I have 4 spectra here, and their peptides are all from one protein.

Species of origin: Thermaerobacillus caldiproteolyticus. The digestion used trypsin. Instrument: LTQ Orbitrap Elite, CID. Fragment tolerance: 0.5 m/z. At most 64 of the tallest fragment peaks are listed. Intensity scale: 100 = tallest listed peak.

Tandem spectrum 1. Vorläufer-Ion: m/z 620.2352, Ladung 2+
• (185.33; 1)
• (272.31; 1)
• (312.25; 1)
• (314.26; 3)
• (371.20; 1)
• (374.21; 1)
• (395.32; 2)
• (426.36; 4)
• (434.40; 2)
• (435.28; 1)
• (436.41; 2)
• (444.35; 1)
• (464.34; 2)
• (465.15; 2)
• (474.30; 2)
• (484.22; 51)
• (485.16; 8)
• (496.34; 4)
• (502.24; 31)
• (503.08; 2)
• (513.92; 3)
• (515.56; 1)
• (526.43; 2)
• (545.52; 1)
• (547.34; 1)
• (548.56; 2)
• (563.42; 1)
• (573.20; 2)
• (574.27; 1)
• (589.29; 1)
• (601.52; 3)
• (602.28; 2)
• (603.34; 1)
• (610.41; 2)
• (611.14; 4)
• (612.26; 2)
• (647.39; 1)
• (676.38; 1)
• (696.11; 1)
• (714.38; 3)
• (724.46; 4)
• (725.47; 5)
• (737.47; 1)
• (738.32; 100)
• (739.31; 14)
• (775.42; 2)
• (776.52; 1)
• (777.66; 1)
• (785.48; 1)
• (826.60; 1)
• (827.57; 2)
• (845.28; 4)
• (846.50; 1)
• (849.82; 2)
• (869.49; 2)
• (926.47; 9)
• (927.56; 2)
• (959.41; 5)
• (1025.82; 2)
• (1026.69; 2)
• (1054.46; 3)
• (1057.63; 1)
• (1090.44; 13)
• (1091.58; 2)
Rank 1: GGAGAGMPDMGGMM
Match confidence: 99%
Fragment assignments:
395.32 → y(4)+
738.32 → y(7)+
926.47 → y(9)+
1054.46 → y(11)+
314.26 → b(5)+
502.24 → b(7)+
714.38 → b(9)+
845.28 → b(10)+
959.41 → b(12)+
1090.44 → b(13)+
484.22 → b(7)-H2O+
474.30 → a(7)+
485.16 → b(7)-H2O+ isotope
503.08 → b(7)+ isotope
739.31 → y(7)+ isotope
927.56 → y(9)+ isotope
1091.58 → b(13)+ isotope

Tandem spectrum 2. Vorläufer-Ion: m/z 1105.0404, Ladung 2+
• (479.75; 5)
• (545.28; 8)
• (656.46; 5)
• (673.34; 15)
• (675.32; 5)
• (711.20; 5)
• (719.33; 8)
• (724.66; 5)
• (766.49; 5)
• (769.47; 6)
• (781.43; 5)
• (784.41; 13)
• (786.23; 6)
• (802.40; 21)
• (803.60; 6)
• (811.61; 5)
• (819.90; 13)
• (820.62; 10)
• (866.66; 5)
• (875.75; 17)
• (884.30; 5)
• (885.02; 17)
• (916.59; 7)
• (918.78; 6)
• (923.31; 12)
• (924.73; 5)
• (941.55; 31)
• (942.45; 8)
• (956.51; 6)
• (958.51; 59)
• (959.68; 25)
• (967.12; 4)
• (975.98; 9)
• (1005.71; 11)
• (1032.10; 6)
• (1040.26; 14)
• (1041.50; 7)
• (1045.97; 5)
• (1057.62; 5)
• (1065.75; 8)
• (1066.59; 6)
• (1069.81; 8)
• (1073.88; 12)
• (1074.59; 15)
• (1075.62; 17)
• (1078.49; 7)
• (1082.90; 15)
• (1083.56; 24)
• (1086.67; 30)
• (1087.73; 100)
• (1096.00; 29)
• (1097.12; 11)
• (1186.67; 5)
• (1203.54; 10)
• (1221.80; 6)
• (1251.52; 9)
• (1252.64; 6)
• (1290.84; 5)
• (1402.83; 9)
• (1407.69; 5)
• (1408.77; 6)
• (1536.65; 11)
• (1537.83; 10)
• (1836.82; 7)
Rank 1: AQLEETTSEFDREKLQER
Match confidence: 99%
Fragment assignments:
545.28 → y(4)+
673.34 → y(5)+
802.40 → y(6)+
958.51 → y(7)+
675.32 → y(10)++
719.33 → y(11)++
769.47 → y(12)++
819.90 → y(13)++
1005.71 → y(16)++
1069.81 → y(17)++
1251.52 → b(11)+
1407.69 → b(12)+
1536.65 → b(13)+
656.46 → y(5)-NH3+
784.41 → y(6)-H2O+
941.55 → y(7)-NH3+
1203.54 → y(9)-NH3+
1096.00 → precursor-H2O++
803.60 → y(6)+ isotope
942.45 → y(7)-NH3+ isotope
959.68 → y(7)+ isotope
1252.64 → b(11)+ isotope

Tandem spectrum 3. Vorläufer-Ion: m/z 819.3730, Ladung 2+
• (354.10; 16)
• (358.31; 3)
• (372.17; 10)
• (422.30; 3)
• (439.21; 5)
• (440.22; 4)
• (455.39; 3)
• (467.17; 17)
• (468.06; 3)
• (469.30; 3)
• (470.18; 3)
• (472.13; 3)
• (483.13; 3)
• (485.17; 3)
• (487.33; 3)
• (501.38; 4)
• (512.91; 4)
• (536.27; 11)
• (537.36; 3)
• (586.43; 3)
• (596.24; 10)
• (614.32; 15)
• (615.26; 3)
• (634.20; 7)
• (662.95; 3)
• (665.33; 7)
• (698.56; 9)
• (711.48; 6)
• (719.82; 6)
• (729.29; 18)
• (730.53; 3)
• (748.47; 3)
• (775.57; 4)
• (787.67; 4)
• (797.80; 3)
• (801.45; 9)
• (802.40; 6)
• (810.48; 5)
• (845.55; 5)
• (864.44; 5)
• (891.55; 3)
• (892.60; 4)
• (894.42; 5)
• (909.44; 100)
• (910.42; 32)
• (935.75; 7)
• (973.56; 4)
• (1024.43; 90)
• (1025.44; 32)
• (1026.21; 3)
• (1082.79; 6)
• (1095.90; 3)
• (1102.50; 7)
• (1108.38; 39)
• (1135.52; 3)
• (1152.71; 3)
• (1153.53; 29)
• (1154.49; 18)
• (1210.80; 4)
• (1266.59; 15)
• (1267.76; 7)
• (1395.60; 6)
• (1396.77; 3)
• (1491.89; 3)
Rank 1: EIELEDPFENM[Oxidation]GAK
Match confidence: 99%
Fragment assignments:
422.30 → y(4)+
536.27 → y(5)+
665.33 → y(6)+
909.44 → y(8)+
455.39 → y(8)++
1024.43 → y(9)+
512.91 → y(9)++
1153.53 → y(10)+
1266.59 → y(11)+
1395.60 → y(12)+
698.56 → y(12)++
372.17 → b(3)+
485.17 → b(4)+
614.32 → b(5)+
729.29 → b(6)+
973.56 → b(8)+
1102.50 → b(9)+
1135.52 → y(10)-H2O+
354.10 → b(3)-H2O+
467.17 → b(4)-H2O+
596.24 → b(5)-H2O+
711.48 → b(6)-H2O+
586.43 → a(5)+
810.48 → precursor-H2O++
468.06 → b(4)-H2O+ isotope
537.36 → y(5)+ isotope
615.26 → b(5)+ isotope
910.42 → y(8)+ isotope
1025.44 → y(9)+ isotope
1154.49 → y(10)+ isotope
1267.76 → y(11)+ isotope
1396.77 → y(12)+ isotope

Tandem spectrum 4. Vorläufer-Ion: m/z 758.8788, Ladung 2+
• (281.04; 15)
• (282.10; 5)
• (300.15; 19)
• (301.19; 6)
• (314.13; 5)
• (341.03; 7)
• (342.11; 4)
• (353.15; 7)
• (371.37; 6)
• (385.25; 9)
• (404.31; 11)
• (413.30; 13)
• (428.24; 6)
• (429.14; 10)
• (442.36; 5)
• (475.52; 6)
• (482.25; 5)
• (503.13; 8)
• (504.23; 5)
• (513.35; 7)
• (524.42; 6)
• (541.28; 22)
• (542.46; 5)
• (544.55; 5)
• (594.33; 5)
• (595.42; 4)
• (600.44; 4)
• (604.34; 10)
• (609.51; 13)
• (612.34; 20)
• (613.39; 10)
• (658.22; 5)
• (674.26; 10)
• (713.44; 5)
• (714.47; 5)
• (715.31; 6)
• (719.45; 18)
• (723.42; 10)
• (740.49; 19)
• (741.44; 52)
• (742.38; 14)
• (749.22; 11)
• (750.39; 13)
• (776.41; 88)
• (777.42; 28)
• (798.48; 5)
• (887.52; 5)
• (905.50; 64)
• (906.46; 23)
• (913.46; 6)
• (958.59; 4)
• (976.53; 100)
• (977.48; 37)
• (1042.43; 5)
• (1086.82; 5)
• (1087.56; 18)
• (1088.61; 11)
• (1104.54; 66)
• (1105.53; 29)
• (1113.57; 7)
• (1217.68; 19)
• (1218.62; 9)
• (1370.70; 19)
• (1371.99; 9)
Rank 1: VAEIQAEGDEATGVK
Match confidence: 99%
Fragment assignments:
404.31 → y(4)+
475.52 → y(5)+
604.34 → y(6)+
719.45 → y(7)+
776.41 → y(8)+
905.50 → y(9)+
976.53 → y(10)+
1104.54 → y(11)+
1217.68 → y(12)+
609.51 → y(12)++
300.15 → b(3)+
413.30 → b(4)+
541.28 → b(5)+
612.34 → b(6)+
741.44 → b(7)+
798.48 → b(8)+
913.46 → b(9)+
1042.43 → b(10)+
1113.57 → b(11)+
1370.70 → b(14)+
887.52 → y(9)-H2O+
958.59 → y(10)-H2O+
1087.56 → y(11)-NH3+
600.44 → y(12)-H2O++
524.42 → b(5)-NH3+
594.33 → b(6)-H2O+
723.42 → b(7)-H2O+
385.25 → a(4)+
513.35 → a(5)+
713.44 → a(7)+
542.46 → b(5)+ isotope
613.39 → b(6)+ isotope
742.38 → b(7)+ isotope
777.42 → y(8)+ isotope
906.46 → y(9)+ isotope
977.48 → y(10)+ isotope
1088.61 → y(11)-NH3+ isotope
1105.53 → y(11)+ isotope
1218.62 → y(12)+ isotope

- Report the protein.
  Chaperonin GroEL (groEL, A0A7V9ZA54).

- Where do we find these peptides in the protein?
  EIELEDPFENMGAK (58-71), AQLEETTSEFDREKLQER (349-366), VAEIQAEGDEATGVK (424-438), GGAGAGMPDMGGMM (527-540).

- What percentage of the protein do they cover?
  Sequence coverage is 11% (61 of 540 residues).